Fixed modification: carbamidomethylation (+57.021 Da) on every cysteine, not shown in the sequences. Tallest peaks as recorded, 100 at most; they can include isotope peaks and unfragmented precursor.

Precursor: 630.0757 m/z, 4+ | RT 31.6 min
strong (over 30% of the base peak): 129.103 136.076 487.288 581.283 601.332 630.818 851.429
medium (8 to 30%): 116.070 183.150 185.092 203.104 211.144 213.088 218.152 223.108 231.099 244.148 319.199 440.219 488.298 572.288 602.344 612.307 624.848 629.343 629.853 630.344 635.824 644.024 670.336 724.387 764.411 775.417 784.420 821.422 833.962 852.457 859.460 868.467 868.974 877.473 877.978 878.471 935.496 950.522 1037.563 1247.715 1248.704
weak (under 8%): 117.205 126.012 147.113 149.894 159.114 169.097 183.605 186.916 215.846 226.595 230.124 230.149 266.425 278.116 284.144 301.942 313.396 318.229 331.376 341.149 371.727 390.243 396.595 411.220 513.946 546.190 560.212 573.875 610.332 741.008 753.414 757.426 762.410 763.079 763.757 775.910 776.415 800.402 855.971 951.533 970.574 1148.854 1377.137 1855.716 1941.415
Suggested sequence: (ac)-TSETKHDTSLKPISVSYNPATAK, probability 90%
Chemical formula: C109H177N29O39
Calculated mass: 2516.2758 Da
Precursor mass error: -0.9 ppm
Cleavages seen: 8 of 22
Source protein: Carbonic anhydrase 1 (CA1, P00915)
Protein positions: 36-58
Protein's organism: Homo sapiens
Precursor neutral mass: 2516.274 Da
Explained peaks: 147.113 -> y1, 218.152 -> y2, 319.199 -> y3, 487.288 -> y5, 244.148 -> y5^2, 601.332 -> y6, 851.429 -> y8, 763.079 -> y21^3, 231.099 -> b2, 635.824 -> b11^2, 129.103 -> y1-18, 213.088 -> b2-18, 116.070 -> a1, 203.104 -> a2, 136.076 -> imm(Y)

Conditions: The sample is from Homo sapiens. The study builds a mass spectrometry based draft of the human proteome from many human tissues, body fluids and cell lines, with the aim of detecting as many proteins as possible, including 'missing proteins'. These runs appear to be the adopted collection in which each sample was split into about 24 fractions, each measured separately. Digestion protease: trypsin. The technique used to fragment the peptides was HCD.